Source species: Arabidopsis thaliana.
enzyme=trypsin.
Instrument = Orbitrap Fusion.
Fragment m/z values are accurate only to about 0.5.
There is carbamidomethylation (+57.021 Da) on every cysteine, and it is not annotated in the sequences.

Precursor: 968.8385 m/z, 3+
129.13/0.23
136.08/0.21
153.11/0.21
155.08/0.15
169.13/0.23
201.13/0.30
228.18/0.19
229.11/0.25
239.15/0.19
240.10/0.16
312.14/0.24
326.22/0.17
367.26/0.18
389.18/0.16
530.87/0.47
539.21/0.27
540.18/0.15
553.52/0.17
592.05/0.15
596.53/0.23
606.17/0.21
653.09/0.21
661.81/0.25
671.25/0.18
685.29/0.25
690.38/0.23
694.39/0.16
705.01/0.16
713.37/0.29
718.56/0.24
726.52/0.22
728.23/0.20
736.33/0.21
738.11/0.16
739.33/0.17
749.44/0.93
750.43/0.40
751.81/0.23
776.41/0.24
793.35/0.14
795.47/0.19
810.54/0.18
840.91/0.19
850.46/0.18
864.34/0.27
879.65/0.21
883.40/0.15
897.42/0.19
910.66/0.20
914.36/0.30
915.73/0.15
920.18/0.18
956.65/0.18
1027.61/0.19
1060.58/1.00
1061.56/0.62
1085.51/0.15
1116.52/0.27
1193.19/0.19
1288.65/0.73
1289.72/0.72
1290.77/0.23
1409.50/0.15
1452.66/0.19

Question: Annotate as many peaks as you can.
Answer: 153.11 (y3++ +ASK); 539.21 (y5 +YA); 749.44 (y7 +PI); 864.34 (y8 +D); 1060.58 (y10 +PV); 530.87 (y10++); 596.53 (y11++ +M); 1288.65 (y12 +P); 726.52 (y13++ +Y); 1085.51 (y21++); 312.14 (b6++); 736.33 (b7 +I); 850.46 (b8 +N); 239.15 (b2-H2O); 661.81 (b14-H2O++); 229.11 (a2); 326.22 (a3); 129.13 (y1-H2O or b2++); 136.08 (immonium Y); 750.43 (y7 isotope); 1061.56 (y10 isotope); 1289.72 (y12 isotope)

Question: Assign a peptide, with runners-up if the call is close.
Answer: QKPGVIINM(ox)GSAAGLYPMPVDPIYAASK
Conf.: high, 95%

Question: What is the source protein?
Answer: ARP protein (REF) (NQR, F4I3C3), residues 145 to 172.

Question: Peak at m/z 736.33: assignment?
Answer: m/z 736.33: b7, the first 7 residues (QKPGVII), charge 1+.

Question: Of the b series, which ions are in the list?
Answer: b6, b7 and b8.